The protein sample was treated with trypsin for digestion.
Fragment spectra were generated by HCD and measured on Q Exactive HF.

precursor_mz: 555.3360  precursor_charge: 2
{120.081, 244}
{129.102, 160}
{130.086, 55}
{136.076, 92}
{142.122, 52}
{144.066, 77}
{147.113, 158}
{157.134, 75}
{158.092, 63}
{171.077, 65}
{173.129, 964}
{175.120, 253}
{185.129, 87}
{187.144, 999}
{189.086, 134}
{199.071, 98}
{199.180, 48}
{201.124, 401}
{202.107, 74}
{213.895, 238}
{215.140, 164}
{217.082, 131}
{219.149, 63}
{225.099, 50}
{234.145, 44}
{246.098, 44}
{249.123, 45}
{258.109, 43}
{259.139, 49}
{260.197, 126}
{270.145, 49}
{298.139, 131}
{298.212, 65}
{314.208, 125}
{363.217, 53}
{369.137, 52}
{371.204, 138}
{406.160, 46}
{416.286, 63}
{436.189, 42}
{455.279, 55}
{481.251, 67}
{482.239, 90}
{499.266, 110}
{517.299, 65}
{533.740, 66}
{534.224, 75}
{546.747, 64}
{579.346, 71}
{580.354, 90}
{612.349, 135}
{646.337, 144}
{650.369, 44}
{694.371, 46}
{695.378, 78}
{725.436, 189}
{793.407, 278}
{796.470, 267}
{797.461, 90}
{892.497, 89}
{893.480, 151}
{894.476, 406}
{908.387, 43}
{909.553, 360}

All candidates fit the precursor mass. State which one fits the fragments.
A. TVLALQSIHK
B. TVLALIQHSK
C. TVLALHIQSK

B, namely TVLALIQHSK.

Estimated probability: 99%
Annotation: y_1-H2O at 129.102, y_1-NH3 at 130.086, y_1 at 147.113, a_2 at 173.129, b_2 at 201.124, y_2 at 234.145, internal LAL at 298.212, b_3 at 314.208, y_6^2 at 363.217, y_3 at 371.204, y_8^2 at 455.279, y_4-H2O at 481.251, y_4-NH3 at 482.239, y_4 at 499.266, y_5 at 612.349, y_6 at 725.436, y_7 at 796.470, y_8 at 909.553